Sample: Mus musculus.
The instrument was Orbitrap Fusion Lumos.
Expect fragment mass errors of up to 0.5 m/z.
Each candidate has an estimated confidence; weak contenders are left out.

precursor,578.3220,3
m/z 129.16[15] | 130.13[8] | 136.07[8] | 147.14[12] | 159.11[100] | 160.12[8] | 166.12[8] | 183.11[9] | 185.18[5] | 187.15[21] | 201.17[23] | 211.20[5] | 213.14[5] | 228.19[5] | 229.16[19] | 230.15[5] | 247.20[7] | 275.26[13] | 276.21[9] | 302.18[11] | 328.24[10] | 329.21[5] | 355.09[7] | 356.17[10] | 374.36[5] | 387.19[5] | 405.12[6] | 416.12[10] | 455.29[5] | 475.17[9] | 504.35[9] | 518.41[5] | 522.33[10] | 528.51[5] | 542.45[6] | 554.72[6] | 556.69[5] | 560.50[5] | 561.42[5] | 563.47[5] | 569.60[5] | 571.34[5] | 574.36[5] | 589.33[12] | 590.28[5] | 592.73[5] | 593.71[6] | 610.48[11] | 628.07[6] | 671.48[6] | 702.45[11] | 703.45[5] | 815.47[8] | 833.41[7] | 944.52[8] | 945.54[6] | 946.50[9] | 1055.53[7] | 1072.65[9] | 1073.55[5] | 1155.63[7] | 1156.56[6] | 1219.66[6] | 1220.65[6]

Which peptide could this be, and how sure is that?
SVDLVM[Oxidation]QELINTVKK (confidence 0.99)

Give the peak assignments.
129.16 = y_1-H2O; 147.14 = y_1; 159.11 = a_2; 187.15 = b_2; 275.26 = y_2; 302.18 = b_3; 374.36 = y_3; 571.34 = y_5-H2O; 589.33 = y_5; 590.28 = y_5 isotope; 610.48 = y_10 2+; 671.48 = b_12-H2O 2+; 702.45 = y_6; 703.45 = y_6 isotope; 815.47 = y_7; 944.52 = y_8; 1072.65 = y_9; 1073.55 = y_9 isotope; 1219.66 = y_10; 1220.65 = y_10 isotope